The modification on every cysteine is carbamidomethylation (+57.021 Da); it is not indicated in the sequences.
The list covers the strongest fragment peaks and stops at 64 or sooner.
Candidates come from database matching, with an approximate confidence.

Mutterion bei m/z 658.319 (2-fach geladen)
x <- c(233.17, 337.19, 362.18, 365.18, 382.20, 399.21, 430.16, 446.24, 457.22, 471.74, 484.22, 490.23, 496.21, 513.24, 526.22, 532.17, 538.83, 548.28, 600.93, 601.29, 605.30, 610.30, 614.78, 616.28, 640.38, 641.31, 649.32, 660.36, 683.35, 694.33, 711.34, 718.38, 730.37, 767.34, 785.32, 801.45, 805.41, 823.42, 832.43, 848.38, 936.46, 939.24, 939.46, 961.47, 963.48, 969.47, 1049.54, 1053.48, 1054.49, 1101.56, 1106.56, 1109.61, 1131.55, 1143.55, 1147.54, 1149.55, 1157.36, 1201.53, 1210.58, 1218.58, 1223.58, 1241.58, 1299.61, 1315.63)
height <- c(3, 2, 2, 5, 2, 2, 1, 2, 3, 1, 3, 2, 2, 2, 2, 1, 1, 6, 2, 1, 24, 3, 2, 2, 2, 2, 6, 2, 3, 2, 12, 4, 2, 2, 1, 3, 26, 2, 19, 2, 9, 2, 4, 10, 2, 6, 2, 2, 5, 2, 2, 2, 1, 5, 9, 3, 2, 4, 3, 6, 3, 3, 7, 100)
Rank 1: PAWENLPFADR
Confidence in the match: almost certain, 99%
Mods: none
Molecular formula: C61H86N16O17
Share of listed intensity explained: 56%
Bonds covered: 6 of 10
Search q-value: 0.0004
Organism: Periconia digitata
Neutral mass: 1314.623 Da
Order not fixed by the main ion series: P7-R11
Ions assigned:
  484.22 b4
  601.29 y10-NH3^2
  605.30 y5
  649.32 prec-H2O^2
  683.35 a6
  694.33 b6-NH3
  711.34 b6
  718.38 y6
  832.43 y7
  961.47 y8
  1147.54 y9
  1218.58 y10
  1315.63 prec

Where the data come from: The sample comes from Periconia digitata. Experimental condition: strain: Y3 (CNCM I-4278); material: mycelium. The enzyme used for digestion was trypsin. The instrument was timsTOF Pro.